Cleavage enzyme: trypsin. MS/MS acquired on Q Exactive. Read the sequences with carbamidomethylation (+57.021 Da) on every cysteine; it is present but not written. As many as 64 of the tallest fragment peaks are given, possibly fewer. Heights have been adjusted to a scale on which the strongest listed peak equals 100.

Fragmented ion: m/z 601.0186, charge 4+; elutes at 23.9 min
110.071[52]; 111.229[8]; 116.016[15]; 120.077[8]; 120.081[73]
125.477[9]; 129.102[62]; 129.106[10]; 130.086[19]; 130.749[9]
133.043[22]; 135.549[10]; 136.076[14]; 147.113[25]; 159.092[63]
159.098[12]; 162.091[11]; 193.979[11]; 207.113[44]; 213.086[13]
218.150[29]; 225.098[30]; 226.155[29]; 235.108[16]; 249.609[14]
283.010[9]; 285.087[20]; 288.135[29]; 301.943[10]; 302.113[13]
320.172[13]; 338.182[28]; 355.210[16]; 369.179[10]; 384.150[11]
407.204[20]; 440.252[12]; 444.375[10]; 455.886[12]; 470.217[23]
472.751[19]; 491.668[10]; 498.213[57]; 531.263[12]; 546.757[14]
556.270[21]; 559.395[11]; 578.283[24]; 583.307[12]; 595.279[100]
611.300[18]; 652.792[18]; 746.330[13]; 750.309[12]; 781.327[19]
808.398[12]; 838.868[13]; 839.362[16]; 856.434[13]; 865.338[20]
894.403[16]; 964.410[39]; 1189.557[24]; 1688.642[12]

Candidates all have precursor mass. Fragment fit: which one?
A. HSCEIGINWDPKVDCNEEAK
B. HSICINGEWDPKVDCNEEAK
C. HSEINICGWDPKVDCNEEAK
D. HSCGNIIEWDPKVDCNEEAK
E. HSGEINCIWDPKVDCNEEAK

Candidate B. Matching b and y ions: 10 for A, 15 for B, 10 for C, 10 for D and 10 for E.

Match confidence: very high, 99%
Labelled peaks: y1 = 147.11; y2 = 218.15; y6 = 750.31; y7 = 865.34; y8 = 964.41; y9 2+ = 546.76; y10 = 1189.56; y10 2+ = 595.28; y11 2+ = 652.79; y14 2+ = 838.87; b2 = 225.10; b3 = 338.18; b4 = 498.21; b4 2+ = 249.61; b5 = 611.30; y1-H2O = 129.10; y1-NH3 = 130.09; b3-H2O = 320.17; a4 = 470.22; int(DP) = 213.09; int(PK) = 226.16; int(WD) = 302.11; int(DPKV) = 440.25; immonium H = 110.07; immonium C(cam) = 133.04; immonium W = 159.09; y14 2+ isotope = 839.36